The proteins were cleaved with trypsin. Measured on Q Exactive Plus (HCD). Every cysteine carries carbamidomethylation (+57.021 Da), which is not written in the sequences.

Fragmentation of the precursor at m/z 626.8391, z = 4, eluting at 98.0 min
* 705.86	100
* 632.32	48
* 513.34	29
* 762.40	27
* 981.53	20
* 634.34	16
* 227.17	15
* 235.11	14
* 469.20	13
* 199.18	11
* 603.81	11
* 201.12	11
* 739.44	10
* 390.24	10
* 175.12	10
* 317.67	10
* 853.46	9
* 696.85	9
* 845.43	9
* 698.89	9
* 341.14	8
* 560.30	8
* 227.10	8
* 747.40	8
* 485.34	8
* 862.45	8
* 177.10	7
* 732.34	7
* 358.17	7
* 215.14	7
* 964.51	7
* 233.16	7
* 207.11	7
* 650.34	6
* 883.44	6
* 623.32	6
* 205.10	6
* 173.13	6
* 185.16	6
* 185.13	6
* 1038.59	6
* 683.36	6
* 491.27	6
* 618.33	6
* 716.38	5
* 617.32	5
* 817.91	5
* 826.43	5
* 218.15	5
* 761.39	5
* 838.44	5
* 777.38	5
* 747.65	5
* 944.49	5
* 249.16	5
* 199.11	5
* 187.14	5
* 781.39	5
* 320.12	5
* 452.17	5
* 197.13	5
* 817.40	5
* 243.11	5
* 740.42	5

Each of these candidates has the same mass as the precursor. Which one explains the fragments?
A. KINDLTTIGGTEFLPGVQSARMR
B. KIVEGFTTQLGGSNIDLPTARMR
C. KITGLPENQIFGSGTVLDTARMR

Answer: C
Matched b and y ions stand at 1 for A, 3 for B and 15 for C.

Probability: 0.99
Peaks accounted for: {"173.13": "int(TV-CO)", "175.12": "y1", "177.10": "int(FG-CO)", "187.14": "int(IT-CO)", "197.13": "int(IT-H2O)", "199.11": "int(PE-CO)", "201.12": "int(TV)", "205.10": "int(FG)", "215.14": "int(IT)", "227.10": "int(PE)", "243.11": "int(NQ)", "317.67": "y5^2", "341.14": "int(PEN)", "469.20": "int(PENQ)", "485.34": "a5", "491.27": "b9^2", "513.34": "b5", "560.30": "y10^2", "603.81": "y11^2", "617.32": "y5-NH3", "623.32": "y12-H2O^2", "632.32": "y12^2", "634.34": "y5", "696.85": "y13-H2O^2", "705.86": "y13^2", "732.34": "y6-NH3", "739.44": "b7", "762.40": "y14^2", "817.91": "y15-NH3^2", "826.43": "y15^2", "845.43": "y7-NH3", "862.45": "y7", "883.44": "y16^2", "944.49": "y8-NH3", "964.51": "b9-NH3", "981.53": "b9"}